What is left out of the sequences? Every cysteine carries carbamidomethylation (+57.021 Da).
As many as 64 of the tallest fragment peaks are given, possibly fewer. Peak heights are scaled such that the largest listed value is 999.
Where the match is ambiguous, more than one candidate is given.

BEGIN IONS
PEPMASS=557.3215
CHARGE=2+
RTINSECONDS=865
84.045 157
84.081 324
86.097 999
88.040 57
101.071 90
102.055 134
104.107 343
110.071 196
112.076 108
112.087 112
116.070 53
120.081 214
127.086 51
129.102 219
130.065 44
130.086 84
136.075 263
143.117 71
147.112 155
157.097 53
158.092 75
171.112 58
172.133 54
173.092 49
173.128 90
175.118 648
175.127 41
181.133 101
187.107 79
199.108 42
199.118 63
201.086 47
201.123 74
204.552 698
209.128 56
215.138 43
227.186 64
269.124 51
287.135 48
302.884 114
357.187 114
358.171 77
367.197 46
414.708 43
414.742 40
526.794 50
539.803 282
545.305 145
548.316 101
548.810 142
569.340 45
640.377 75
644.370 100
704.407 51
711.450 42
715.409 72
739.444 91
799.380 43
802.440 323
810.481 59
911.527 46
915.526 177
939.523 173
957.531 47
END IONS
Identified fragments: 175.118 is y1 +R, 545.305 is y5, 644.370 is y6 +V, 715.409 is y7 +A, 802.440 is y8 +S, 915.526 is y9 +I, 199.118 is b1 +[Acetyl]-R, 569.340 is b5, 640.377 is b6 +A, 739.444 is b7 +V, 810.481 is b8 +A, 939.523 is b9 +E, 158.092 is y1-NH3, 287.135 is y2-NH3, 357.187 is y3-H2O, 358.171 is y3-NH3, 711.450 is a7, 911.527 is a9, 548.316 is p-H2O++, 548.810 is p-NH3++, 143.117 is int(AV-CO), 171.112 is int(AV), 173.092 is int(AE-CO), 173.128 is int(IS-CO), 201.086 is int(AE), 201.123 is int(IS), 84.045 is E-H2O immonium, 86.097 is L/I immonium, 102.055 is E immonium, 112.087 is R-NH3 immonium
Putative peptide: [Acetyl]-RISAVAVAER, probability 85%; or something unlisted, probability 15%
Theoretical neutral mass: 1112.6302 Da
Precursor error: -1.6 ppm
Protein: ATP-dependent RNA helicase A (Dhx9, O70133)
Position in protein: 449-458
Taxon: Mus musculus
Observed mass: 1112.628 Da
Order not shown by the fragments: none

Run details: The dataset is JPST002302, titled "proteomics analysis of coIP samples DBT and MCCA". The sample was prepared from Mus musculus. Experimental condition: treatment: anti-MCCA antibody pull-down. The peptides come from proteins digested with trypsin. Run on Q Exactive, fragmented with HCD.